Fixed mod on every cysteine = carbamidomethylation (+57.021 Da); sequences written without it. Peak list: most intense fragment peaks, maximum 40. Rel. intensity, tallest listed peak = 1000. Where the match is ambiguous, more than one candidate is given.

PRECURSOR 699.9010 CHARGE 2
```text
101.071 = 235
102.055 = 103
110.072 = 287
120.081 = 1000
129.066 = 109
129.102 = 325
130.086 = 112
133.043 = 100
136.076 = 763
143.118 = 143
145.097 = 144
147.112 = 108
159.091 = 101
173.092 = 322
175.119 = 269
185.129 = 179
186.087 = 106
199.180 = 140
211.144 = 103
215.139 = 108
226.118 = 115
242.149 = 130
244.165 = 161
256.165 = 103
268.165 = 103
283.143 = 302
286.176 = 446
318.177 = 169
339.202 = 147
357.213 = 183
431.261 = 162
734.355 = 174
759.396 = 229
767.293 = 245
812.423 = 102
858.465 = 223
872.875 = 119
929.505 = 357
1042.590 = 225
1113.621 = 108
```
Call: TALALAVAQELGNK (confidence 99%)
PTMs: none; Chemical formula: C61H107N17O20; Calculated mass: 1397.7878 Da; Explained intensity: 46%; Backbone bonds with an ion: 9 of 13; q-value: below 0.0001; Species: Dicentrarchus labrax; Neutral mass: 1397.787 Da; Order not shown by the fragments: T1-A2, A8-E10, G12-N13
Peak identities:
ion	m/z
y1	147.11
y3	318.18
y4	431.26
y7	759.40
y8	858.47
y9	929.51
y10	1042.59
y11	1113.62
b2	173.09
b3	286.18
b4	357.21
y1-18	129.10
y1-17	130.09
b3-18	268.17
b4-18	339.20
a2	145.10
int AVA	242.15
int ALA	256.17
imm(Q)	101.07
imm(E)	102.06

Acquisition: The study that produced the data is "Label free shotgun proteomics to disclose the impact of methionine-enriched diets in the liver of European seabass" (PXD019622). This sample is of Dicentrarchus labrax origin. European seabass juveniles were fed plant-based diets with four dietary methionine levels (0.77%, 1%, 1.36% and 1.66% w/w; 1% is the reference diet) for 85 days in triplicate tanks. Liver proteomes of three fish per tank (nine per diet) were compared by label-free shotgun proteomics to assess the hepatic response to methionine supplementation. Sample details: material: liver; time: 85 days of feeding. Protein cleavage by trypsin. The measurements were made on Q Exactive.